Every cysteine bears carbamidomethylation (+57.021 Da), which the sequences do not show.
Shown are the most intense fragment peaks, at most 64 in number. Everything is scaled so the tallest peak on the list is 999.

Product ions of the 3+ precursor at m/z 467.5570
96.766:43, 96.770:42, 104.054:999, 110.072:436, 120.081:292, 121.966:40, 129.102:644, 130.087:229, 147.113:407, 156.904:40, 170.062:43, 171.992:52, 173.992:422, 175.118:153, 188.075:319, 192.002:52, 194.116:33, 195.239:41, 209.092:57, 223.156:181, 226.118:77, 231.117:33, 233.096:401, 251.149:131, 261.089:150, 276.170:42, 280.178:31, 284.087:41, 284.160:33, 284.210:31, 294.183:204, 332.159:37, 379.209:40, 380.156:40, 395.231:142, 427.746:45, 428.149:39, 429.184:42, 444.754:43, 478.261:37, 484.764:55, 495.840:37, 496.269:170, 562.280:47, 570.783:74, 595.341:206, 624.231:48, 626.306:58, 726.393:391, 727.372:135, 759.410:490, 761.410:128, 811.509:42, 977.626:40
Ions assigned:
147.113	y1 +K
294.183	y2 +F
395.231	y3 +T
496.269	y4 +T
595.341	y5 +V
726.393	y6 +M
427.746	y7^2 +K
484.764	y8^2 +N
570.783	y10^2 +GD
261.089	b2 +ME
129.102	y1-H2O
130.087	y1-NH3
276.170	y2-H2O
478.261	y4-H2O
562.280	y10-NH3^2
626.306	y11-H2O^2
233.096	a2
231.117	internal MV
104.054	Imm-M
120.081	Imm-F
Proposed sequence: MEGDNKMVTTFK
Chance of being right: 99%
Chemical formula: C59H97N15O20S2 | Theoretical neutral mass: 1399.6476 Da | Explained intensity: 57% | Bonds covered: 9 of 11 | From protein: Fatty acid-binding protein, liver (Fabp1, P02692) | Position in protein: 85-96 | Species: Rattus norvegicus

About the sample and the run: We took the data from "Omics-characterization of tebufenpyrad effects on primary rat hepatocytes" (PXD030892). Source organism: Rattus norvegicus. The study examines how the pesticide and mitochondrial complex I inhibitor tebufenpyrad affects liver cells using proteomics. Primary rat hepatocytes were exposed for 24 hours to tebufenpyrad or a DMSO solvent control in triplicate, and both cell lysates and culture media (secretome) were analysed. Conditions of this sample: treatment: vehicle (DMSO); dose: 0 µM (1% DMSO); time: 24 h. The proteins had been digested by trypsin. Source instrument: Q Exactive.